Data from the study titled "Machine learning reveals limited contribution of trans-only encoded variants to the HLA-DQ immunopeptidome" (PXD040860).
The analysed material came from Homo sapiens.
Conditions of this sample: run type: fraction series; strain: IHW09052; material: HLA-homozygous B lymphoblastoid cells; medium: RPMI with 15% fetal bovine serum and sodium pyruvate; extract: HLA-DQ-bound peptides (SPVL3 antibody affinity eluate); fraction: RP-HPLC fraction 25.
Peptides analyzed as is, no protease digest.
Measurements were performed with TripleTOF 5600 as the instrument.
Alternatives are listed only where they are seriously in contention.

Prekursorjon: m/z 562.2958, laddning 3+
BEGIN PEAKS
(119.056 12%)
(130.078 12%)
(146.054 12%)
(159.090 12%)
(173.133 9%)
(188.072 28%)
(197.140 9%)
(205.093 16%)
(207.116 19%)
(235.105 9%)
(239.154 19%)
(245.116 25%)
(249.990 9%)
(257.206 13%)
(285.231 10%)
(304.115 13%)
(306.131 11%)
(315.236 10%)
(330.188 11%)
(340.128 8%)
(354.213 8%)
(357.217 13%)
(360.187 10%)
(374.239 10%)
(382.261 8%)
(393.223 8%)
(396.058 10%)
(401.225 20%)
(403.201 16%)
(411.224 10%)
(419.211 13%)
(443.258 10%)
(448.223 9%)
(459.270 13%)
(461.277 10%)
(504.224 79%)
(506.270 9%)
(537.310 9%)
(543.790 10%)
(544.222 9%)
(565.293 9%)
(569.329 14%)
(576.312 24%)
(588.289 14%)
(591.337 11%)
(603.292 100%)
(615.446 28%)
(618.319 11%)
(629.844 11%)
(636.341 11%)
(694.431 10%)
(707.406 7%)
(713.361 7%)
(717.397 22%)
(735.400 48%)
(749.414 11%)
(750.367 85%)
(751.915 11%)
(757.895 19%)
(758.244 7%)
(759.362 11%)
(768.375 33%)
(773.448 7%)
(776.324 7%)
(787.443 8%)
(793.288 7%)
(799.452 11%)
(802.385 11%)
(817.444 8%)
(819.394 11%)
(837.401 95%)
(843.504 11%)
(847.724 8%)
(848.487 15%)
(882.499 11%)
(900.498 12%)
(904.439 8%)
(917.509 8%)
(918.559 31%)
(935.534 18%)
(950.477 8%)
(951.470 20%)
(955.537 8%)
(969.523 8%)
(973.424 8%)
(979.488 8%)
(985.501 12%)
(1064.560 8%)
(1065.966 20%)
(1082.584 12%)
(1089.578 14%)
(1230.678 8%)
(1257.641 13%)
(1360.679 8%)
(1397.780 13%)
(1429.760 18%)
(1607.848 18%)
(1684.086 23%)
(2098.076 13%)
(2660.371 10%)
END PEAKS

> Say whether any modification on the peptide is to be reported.
The answer is no.

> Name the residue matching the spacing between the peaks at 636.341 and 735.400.
The match is valine (V): gap 99.059, residue mass 99.068.

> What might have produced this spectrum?
GLSYKSVISFVCRPE
Confidence: 99%

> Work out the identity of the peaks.
207.116 -> internal-SF-CO, 235.105 -> internal-SF, 245.116 -> y(2), 401.225 -> y(3), 403.201 -> b(4)-H2O, 419.211 -> y(7)^2+, 459.270 -> b(9)-H2O^2+, 504.224 -> y(4), 591.337 -> b(11)^2+, 603.292 -> y(5), 618.319 -> b(6)-H2O, 636.341 -> b(6), 707.406 -> a(7), 717.397 -> b(7)-H2O, 735.400 -> b(7), 750.367 -> y(6), 757.895 -> y(13)^2+, 819.394 -> y(7)-H2O, 837.401 -> y(7), 848.487 -> b(8), 917.509 -> b(9)-H2O, 935.534 -> b(9), 950.477 -> y(8), 1064.560 -> b(10)-H2O, 1082.584 -> b(10)